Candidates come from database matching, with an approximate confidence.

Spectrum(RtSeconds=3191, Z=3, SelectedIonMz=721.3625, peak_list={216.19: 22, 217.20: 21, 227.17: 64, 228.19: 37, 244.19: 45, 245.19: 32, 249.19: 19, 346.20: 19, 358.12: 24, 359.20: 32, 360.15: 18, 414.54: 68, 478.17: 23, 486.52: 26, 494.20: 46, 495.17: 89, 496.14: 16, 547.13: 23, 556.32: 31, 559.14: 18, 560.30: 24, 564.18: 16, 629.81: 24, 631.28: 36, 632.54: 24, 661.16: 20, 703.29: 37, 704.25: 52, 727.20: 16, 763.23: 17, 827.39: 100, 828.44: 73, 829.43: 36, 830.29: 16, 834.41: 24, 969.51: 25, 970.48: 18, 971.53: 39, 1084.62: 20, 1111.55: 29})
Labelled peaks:
216.19  b2
346.20  y4
414.54  y9²⁺
547.13  b10²⁺
560.30  y6
631.28  y7 or b6
727.20  b7-NH3
827.39  y9
Assignment: NTPFNGISC(cam)TGWPVATIAAGK
Probability: 0.90
Competing matches: none
PTMs: carbamidomethylation on C9 | Chemical formula: C96H148N26O29S | Precursor error: +1.4 ppm | Share of listed intensity explained: 23% | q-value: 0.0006 | Source protein: Dihydroorotase (pyrC, P25995) | Species: Bacillus subtilis | Precursor neutral mass: 2161.066 Da | Stretches of unproven order: N1-T2, P3-T10, G11-W12, P13-A15, T16-I17, A18-K21

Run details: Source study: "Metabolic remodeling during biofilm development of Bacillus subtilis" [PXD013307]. The sample material stems from Bacillus subtilis subsp. subtilis NCIB 3610 = ATCC 6051 = DSM 10. Conditions of this sample: strain: NCIB 3610; material: pellicle biofilm cells; time: 32 h. Digestion of the proteins employed trypsin. Precursor fragmentation: HCD. Expect fragment mass errors of up to 0.5 m/z.